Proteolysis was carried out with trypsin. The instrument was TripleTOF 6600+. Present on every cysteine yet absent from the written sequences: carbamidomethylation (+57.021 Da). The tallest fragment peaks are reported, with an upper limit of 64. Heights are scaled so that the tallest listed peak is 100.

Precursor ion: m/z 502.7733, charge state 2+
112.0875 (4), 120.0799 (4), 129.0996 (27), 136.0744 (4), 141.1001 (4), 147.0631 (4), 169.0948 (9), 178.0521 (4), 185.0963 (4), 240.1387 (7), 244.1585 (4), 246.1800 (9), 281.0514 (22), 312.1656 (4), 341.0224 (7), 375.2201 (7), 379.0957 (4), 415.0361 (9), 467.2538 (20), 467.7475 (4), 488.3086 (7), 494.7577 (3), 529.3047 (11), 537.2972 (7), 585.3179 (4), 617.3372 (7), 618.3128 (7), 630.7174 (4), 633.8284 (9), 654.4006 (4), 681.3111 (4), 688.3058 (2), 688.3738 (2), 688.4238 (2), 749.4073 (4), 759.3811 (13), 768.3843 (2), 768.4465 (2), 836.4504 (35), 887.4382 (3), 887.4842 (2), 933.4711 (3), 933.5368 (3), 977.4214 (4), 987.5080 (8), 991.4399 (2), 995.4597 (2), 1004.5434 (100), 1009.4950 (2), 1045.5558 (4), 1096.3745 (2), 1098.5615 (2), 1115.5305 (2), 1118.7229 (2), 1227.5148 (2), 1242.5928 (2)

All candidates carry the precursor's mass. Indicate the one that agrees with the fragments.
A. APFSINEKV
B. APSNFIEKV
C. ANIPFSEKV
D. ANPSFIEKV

B
Per candidate, the matched b and y ions number 6 for A, 8 for B, 4 for C and 5 for D.

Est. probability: 99%
Ion assignments: {"246.1800": "y2", "375.2201": "y3", "488.3086": "y4", "749.4073": "y6", "836.4504": "y7", "467.2538": "y8^2", "169.0948": "b2", "759.3811": "b7", "141.1001": "a2", "1004.5434": "precursor", "120.0799": "immonium F"}